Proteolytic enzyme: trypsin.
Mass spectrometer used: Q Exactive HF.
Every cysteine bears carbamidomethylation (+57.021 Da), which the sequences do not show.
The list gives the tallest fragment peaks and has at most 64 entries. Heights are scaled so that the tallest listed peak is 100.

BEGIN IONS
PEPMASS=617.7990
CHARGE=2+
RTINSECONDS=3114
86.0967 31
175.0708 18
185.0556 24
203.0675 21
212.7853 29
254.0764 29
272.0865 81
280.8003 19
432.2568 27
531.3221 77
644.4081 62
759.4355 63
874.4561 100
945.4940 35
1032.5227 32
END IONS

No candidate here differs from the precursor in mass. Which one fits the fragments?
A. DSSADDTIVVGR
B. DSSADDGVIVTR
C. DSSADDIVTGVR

It's C: DSSADDIVTGVR. b and y ion matches: 6 for A, 6 for B and 8 for C.

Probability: 99%
Assignments: immonium L/I at 86.0967; a2 at 175.0708; b2-H2O at 185.0556; b2 at 203.0675; b3-H2O at 272.0865; y4 at 432.2568; y5 at 531.3221; y6 at 644.4081; y7 at 759.4355; y8 at 874.4561; y9 at 945.4940; y10 at 1032.5227